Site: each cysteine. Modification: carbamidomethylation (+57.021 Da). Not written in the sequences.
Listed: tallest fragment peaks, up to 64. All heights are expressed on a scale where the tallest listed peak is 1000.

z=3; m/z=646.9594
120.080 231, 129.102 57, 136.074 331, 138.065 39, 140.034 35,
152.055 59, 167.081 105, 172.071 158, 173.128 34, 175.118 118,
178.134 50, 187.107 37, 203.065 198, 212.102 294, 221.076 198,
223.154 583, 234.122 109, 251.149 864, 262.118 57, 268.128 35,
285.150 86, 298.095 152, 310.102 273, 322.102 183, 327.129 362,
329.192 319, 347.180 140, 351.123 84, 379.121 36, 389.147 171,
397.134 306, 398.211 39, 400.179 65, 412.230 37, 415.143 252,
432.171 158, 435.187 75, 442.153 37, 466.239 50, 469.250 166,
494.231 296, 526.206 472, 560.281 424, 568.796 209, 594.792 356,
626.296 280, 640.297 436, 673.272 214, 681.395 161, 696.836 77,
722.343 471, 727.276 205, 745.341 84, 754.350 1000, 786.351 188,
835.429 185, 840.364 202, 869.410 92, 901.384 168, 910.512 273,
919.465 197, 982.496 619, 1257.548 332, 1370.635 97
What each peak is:
- y2+ +DS, 221.08
- y4+ +PN, 432.17
- b2+ +HL, 251.15
- b4+ +NE, 494.23
- b6+ +ID, 722.34
- b7+ +L, 835.43
- b8+ +F, 982.50
- b9++ +H, 560.28
- b10++ +C, 640.30
- b11++ +I, 696.84
- b12++ +D, 754.35
- y2-H2O+, 203.07
- y4-NH3+, 415.14
- b3-H2O+, 347.18
- b12-H2O++, 745.34
- a2+, 223.15
- a4+, 466.24
- int(PN), 212.10
- int(HC), 298.10
- int(DPN), 327.13
- int(CID), 389.15
- int(DPND), 442.15
- int(HCID), 526.21
- Imm-F, 120.08
Sequence: HLNEIDLFHCIDPNDS, probability 0.99
Molecular formula: C83H123N23O29S
Calculated monoisotopic mass: 1937.8578 Da
Precursor error: -0.7 ppm
Share of listed intensity explained: 57%
Backbone bonds with an ion: 10 of 15
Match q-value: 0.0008
Taxon: Homo sapiens
Measured neutral mass: 1937.856 Da
Specificity: one end was not made by the enzyme
Residues the ladder does not order: H1-L2, N3-E4, I5-D6, P13-N14, D15-S16

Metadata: The origin of the sample is Homo sapiens. The sample: material: cancer cell line. Protease used: trypsin. Note that the instrument was Q Exactive Plus.